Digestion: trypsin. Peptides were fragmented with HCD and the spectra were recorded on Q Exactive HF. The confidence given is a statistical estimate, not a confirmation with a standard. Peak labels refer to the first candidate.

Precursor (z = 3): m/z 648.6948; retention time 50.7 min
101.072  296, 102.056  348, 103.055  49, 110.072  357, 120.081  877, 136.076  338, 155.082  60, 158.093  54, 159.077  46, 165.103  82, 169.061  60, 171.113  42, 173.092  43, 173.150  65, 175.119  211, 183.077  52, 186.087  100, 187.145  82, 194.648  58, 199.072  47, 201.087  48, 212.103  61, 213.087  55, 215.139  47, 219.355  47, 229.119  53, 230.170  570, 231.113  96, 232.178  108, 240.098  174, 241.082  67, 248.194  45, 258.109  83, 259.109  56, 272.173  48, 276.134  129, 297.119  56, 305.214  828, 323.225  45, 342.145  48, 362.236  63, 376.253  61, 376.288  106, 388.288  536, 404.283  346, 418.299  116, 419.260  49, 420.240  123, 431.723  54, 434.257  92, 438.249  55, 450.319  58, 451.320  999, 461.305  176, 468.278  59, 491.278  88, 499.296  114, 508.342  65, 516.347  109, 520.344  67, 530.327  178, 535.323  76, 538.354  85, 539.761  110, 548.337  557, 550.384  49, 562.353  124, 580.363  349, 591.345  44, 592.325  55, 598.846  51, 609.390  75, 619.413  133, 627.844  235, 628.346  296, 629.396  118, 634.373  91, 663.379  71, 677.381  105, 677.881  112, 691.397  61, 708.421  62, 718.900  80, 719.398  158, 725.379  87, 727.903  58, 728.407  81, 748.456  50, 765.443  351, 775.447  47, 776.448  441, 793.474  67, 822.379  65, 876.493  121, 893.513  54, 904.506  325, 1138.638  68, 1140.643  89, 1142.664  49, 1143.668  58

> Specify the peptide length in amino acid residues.
The peptide has 12 residues.

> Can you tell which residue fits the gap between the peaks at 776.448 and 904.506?
The gap equals 128.058 and corresponds to glutamine (Q), which has a residue mass of 128.059.

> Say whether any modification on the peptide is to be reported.
Modified: yes (a TMTpro tag on the N-terminus and a TMTpro tag on K12).

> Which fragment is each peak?
451.320,y1
580.363,y2
708.421,y3
765.443,y4
404.283,b1
461.305,b2
548.337,b3
776.448,b5
904.506,b6
562.353,y2-H2O
691.397,y3-NH3
438.249,y5-H2O++
530.327,b3-H2O
629.396,b4-H2O
376.288,a1
520.344,a3
748.456,a5
101.072,imm(Q)
102.056,imm(E)
120.081,imm(F)
305.214,cleaved tag

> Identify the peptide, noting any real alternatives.
(+304.21)-VGSVEQFQGQEK(+304.21) - high, 99%

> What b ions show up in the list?
b1, b2, b3, b5 and b6.

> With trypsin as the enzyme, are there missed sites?
It has none.